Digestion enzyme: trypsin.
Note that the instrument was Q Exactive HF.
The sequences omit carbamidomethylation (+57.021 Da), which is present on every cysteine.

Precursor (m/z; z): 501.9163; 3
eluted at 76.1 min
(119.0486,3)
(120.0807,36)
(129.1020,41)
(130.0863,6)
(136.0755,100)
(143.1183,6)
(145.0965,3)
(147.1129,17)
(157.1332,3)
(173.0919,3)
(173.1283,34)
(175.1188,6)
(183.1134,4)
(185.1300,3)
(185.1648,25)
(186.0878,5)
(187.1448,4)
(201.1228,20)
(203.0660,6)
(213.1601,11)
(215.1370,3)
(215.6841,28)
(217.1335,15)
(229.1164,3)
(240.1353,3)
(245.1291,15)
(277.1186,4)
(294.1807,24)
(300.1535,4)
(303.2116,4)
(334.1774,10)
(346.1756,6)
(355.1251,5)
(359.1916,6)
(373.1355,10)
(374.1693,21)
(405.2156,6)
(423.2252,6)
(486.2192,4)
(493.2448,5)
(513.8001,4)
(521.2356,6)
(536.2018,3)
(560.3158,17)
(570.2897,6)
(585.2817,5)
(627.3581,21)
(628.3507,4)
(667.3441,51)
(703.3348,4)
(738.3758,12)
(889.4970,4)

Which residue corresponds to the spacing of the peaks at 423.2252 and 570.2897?
The gap is 147.0645, which matches phenylalanine (F), residue mass 147.0684.

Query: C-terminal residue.
It is lysine (K).

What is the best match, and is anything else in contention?
IVSDSTYAPFEFK [0.99]

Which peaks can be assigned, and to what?
120.0807 → imm. F
129.1020 → y1-H2O
130.0863 → y1-NH3
136.0755 → imm. Y
147.1129 → y1
185.1648 → a2
203.0660 → int(SD)
213.1601 → b2
217.1335 → int(PF-CO)
245.1291 → int(PF)
277.1186 → int(FE)
294.1807 → y2
334.1774 → y5++
374.1693 → int(PFE)
405.2156 → y3-H2O
423.2252 → y3
493.2448 → y8-NH3++
521.2356 → int(PFEF)
570.2897 → y4
585.2817 → b6-H2O
667.3441 → y5
738.3758 → y6

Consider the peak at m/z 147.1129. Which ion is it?
m/z 147.1129 is due to y1, that is, the last residue (K), charge 1+.

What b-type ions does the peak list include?
b2.